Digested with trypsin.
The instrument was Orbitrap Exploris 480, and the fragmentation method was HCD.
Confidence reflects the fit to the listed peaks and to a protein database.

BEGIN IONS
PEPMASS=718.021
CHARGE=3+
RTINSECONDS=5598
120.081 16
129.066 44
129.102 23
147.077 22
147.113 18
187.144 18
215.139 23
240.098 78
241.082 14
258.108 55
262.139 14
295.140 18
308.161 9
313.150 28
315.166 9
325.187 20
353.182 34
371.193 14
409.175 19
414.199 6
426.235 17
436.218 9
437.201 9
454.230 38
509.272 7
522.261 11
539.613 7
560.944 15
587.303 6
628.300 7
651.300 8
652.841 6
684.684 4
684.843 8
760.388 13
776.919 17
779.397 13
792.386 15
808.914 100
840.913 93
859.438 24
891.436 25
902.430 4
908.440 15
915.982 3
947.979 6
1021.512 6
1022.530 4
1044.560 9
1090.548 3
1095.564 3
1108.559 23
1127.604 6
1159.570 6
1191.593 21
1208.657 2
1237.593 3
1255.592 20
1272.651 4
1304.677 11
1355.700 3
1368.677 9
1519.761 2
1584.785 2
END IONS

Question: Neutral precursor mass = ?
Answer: 2151.041 Da, obtained as 3 × (m/z − 1.00728).

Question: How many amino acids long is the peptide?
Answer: Residue count: 18.

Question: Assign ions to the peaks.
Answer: 129.102 [y1-H2O]; 147.113 [y1]; 187.144 [internal-LT-CO]; 215.139 [internal-LT]; 240.098 [b2-H2O]; 241.082 [b2-NH3]; 258.108 [b2]; 262.139 [y2]; 295.140 [internal-PSQ-H2O]; 313.150 [internal-PSQ]; 353.182 [b3-H2O]; 371.193 [b3]; 409.175 [y3]; 414.199 [internal-TPSQ]; 426.235 [internal-PSQI]; 454.230 [b4-H2O]; 522.261 [y4]; 587.303 [y5-CH4SO]; 628.300 [y10^2]; 651.300 [y5]; 652.841 [y11-CH4SO^2]; 684.843 [y11^2]; 760.388 [y13-CH4SO^2]; 779.397 [y6]; 792.386 [y13^2]; 808.914 [y14-CH4SO^2]; 840.913 [y14^2]; 859.438 [y15-CH4SO^2]; 891.436 [y15^2]; 908.440 [y7]; 915.982 [y16-CH4SO^2]; 947.979 [y16^2]; 1044.560 [y9-CH4SO]; 1090.548 [y9-H2O]; 1108.559 [y9]; 1191.593 [y10-CH4SO]; 1255.592 [y10]; 1304.677 [y11-CH4SO]; 1368.677 [y11]; 1519.761 [y13-CH4SO]

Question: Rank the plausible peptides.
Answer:
1. EQLTPSQIM(+15.99)SLEKEIM(+15.99)DK (high, 99%)

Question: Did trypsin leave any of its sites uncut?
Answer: Uncut after K13; total 1.

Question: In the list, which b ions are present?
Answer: b2 and b3.

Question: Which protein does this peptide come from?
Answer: Transcription factor A, mitochondrial (TFAM, Q00059), residues 119 to 136.